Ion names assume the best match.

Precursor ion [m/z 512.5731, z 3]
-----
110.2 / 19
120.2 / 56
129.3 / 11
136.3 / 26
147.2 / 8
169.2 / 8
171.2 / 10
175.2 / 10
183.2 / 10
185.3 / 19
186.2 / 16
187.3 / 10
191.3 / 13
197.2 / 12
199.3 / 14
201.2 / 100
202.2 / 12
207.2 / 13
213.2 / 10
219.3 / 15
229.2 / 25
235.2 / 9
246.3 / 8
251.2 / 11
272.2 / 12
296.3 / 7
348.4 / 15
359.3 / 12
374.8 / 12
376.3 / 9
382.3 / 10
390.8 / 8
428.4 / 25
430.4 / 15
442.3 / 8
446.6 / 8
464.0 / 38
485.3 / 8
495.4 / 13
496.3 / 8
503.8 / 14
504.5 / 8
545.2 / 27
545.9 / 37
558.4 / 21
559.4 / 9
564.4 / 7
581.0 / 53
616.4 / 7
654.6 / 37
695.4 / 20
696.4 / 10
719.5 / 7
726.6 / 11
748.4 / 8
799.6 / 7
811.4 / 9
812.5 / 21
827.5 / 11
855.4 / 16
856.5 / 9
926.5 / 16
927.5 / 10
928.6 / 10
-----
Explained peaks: 175.2 = y1, 272.2 = y2, 359.3 = y3, 430.4 = y4, 558.4 = y5, 695.4 = y6, 348.4 = y6++, 855.4 = y7, 428.4 = y7++, 926.5 = y8, 464.0 = y8++, 581.0 = y10++, 654.6 = y11++, 229.2 = b2, 376.3 = b3, 201.2 = a2, 110.2 = imm H, 120.2 = imm F, 136.3 = imm Y, 559.4 = y5 iso1, 696.4 = y6 iso1, 856.5 = y7 iso1, 927.5 = y8 iso1
Matches: {"DLFAYAC[Carbamidomethyl]HQASPR": "confident"}
Mods: carbamidomethylation on C7
Chemical formula: C67H98N20O20S
Mass error: -0.8 ppm
Cleavages seen: 10 of 12
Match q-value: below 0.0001
Precursor neutral mass: 1534.697 Da
Residues the ladder does not order: D1-L2, A4-Y5

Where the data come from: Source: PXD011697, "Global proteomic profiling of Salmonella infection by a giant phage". The sample was prepared from Salmonella phage SPN3US. Sample conditions: material: cells; medium: M9CA medium with glucose. The proteins underwent trypsin digestion. Data acquired on Orbitrap Fusion Lumos. MS2 resolution: low (0.5 m/z tolerance).